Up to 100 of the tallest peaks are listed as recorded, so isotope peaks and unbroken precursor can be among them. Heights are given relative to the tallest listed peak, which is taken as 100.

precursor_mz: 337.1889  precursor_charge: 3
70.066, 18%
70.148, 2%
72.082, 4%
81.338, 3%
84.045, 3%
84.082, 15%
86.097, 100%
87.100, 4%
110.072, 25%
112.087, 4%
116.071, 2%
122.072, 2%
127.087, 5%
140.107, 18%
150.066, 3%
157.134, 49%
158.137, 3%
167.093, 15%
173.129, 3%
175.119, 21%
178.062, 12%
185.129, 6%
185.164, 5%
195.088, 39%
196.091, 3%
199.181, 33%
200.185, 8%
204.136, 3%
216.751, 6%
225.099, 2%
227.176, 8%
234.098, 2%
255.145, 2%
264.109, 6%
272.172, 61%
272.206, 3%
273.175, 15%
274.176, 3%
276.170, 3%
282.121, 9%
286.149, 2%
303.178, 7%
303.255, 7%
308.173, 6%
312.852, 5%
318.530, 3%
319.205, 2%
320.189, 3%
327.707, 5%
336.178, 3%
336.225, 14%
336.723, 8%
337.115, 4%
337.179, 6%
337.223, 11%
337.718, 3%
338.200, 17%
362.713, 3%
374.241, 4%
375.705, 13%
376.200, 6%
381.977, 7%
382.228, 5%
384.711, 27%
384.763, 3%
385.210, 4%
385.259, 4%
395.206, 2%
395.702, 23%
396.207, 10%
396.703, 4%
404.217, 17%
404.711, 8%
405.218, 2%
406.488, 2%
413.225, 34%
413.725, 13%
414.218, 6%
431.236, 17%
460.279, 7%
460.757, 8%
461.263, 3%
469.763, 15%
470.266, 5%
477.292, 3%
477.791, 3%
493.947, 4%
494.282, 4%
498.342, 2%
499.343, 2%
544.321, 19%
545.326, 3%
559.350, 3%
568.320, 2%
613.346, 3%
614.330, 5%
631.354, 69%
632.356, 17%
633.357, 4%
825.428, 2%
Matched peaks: y1 +R = 175.119, y2 +Q = 303.178, y3 +Q = 431.236, y4 +I = 544.321, y5 +S = 631.354, y6^2 +H = 384.711, y7 +G = 825.428, y7^2 = 413.225, y8^2 +L = 469.763, b2 +AL = 185.129, y2-NH3 = 286.149, y5-H2O = 613.346, y5-NH3 = 614.330, y6-H2O^2 = 375.705, y6-NH3^2 = 376.200, y7-H2O^2 = 404.217, y7-NH3^2 = 404.711, y8-H2O^2 = 460.757, a2 = 157.134, int. GH-CO = 167.093, int. GH = 195.088, int. HS = 225.099, int. GHS-H2O = 264.109, int. GHS = 282.121, int. LGH = 308.173, int. LGHS = 395.206, imm Q-NH3 = 84.045, imm L/I = 86.097, imm H = 110.072, imm R-NH3 = 112.087, imm L/I isotope = 87.100, a2 isotope = 158.137, int. GH isotope = 196.091, y6^2 isotope = 385.210, y7^2 isotope = 413.725, y8-H2O^2 isotope = 461.263, y8^2 isotope = 470.266, y4 isotope = 545.326, y5 isotope = 632.356, y5 2nd isotope = 633.357
Peptide candidates:
#1 ALGHSIQQR | 0.99
PTMs: none | Chemical formula: C42H72N16O13 | Theoretical neutral mass: 1008.5465 Da | Mass error: -1.6 ppm | Backbone bonds with an ion: 8 of 8 | From protein: Mitochondrial potassium channel (CCDC51, Q96ER9) | Precursor neutral mass: 1008.545 Da | Residues the ladder does not order: none

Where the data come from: The sample under study is from Homo sapiens. The sample: strain: U2OS; material: cells (histone gel bands from total extract). Digestion enzyme: trypsin. Instrument = Q Exactive HF; fragmentation = HCD.